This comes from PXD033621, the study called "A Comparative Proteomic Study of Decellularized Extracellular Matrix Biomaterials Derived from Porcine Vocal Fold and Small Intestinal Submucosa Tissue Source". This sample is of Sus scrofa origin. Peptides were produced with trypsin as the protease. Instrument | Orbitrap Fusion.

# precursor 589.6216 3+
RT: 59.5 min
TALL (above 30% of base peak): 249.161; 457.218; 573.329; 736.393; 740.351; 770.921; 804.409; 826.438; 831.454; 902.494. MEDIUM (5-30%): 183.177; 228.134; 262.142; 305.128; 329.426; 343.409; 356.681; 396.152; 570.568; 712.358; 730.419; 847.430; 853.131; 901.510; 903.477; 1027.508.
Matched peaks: 740.351 = b7; 573.329 = y5; 736.393 = y6; 457.218 = b5; 1027.508 = y8; 847.430 = y7-NH3; 712.358 = a7; 262.142 = y2
Call: ARGDGPWYQYPTIDK
Probability correct: 0.90
Competing matches: none in contention
Molecular formula: C81H115N21O24
Monoisotopic mass: 1765.8424 Da
Precursor error: +0.3 ppm
Bond coverage: 5 of 14
From protein: NADH dehydrogenase [ubiquinone] 1 beta subcomplex subunit 5, mitochondrial (NDUFB5, A0A8D0U647)
Organism: Sus scrofa
Neutral mass: 1765.843 Da
Order not fixed by the main ion series: A1-G5, P6-W7, Y8-Q9, P11-I13, D14-K15